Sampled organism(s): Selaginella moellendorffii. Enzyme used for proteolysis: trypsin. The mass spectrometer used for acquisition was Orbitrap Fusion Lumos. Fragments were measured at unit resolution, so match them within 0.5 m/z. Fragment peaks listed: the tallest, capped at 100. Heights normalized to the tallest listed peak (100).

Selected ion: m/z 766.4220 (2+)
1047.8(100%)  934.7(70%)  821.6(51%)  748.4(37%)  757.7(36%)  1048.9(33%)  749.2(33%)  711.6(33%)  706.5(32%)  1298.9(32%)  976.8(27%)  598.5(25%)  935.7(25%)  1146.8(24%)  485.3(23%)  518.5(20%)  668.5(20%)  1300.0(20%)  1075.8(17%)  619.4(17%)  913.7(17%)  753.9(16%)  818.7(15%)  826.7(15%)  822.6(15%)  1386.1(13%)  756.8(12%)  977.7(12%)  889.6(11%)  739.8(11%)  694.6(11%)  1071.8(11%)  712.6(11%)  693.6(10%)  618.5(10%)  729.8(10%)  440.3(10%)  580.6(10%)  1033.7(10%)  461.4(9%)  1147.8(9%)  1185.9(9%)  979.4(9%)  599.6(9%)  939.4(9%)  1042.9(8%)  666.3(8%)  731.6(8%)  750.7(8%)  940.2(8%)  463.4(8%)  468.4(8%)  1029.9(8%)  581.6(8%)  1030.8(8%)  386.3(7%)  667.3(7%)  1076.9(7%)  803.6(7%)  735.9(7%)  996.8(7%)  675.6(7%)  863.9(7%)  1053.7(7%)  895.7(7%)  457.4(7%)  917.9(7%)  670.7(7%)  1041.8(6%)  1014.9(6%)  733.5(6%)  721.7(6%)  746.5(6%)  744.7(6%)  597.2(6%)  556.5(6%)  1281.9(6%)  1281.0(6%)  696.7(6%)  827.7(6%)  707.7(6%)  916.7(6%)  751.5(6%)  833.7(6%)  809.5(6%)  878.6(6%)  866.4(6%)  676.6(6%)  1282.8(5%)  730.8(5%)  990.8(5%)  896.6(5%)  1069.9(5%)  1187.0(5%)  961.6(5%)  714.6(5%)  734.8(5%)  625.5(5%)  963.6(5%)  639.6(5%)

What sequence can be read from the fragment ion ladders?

The 2+ precursor at m/z 766.4220 corresponds to a neutral mass of 1530.829 Da.

y series read C-terminus first; origin at water plus a proton (19.018):
y ion 461.4: +442.4 = unidentified residues
y ion 518.5: +57.1 = G
y ion 619.4: +100.9 = T
y ion 706.5: +87.1 = S
y ion 821.6: +115.1 = D
y ion 934.7: +113.1 = L/I
y ion 1047.8: +113.1 = L/I
y ion 1146.8: +99.0 = V
Interval from the last y ion to the full peptide (MH+): 385.0 = unidentified residues

The b ions, taken from the N-terminus, build up from a proton (1.007):
b ion 386.3: +385.3 = unidentified residues
b ion 485.3: +99.0 = V
b ion 598.5: +113.2 = L/I
b ion 711.6: +113.1 = L/I
b ion 826.7: +115.1 = D
b ion 913.7: +87.0 = S
b ion 1071.8: +158.1 = maybe A + S, or G + T; order not shown
b ion 1185.9: +114.1 = N
b ion 1298.9: +113.0 = L/I
Between the last b ion and the whole peptide (MH+ - H2O): 214.9 = maybe K/Q + S, or N + T; order not shown

Partial sequence: <385.3>VLLDSTGNL<214.9>. I and L are not distinguished.

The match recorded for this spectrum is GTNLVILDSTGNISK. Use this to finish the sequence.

385.3 Da is GTNL, whose residues add up to 385.196.
214.9 Da is SK, whose residues add up to 215.127.
Peptide mass: 1530.825 Da (calculated).

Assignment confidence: 99%
Explained peaks:
- y4, 461.4
- y5, 518.5
- y6, 619.4
- y7, 706.5
- y8, 821.6
- y9, 934.7
- y10, 1047.8
- y11, 1146.8
- b4, 386.3
- b5, 485.3
- b6, 598.5
- b7, 711.6
- b8, 826.7
- b9, 913.7
- b11, 1071.8
- b12, 1185.9
- b13, 1298.9
- y8-H2O, 803.6
- y9-H2O, 916.7
- b5-NH3, 468.4
- b6-H2O, 580.6
- b7-H2O, 693.6
- b7-NH3, 694.6
- b9-H2O, 895.7
- b10-H2O, 996.8
- b11-H2O, 1053.7
- b13-NH3, 1281.9
- p-H2O^2, 757.7
- b6 13C, 599.6
- y7 13C, 707.7
- b7 13C, 712.6
- y8 13C, 822.6
- b8 13C, 827.7
- y9 13C, 935.7
- y10 13C, 1048.9
- y11 13C, 1147.8
- b12 13C, 1187.0
- b13-NH3 13C, 1282.8
- b13 13C, 1300.0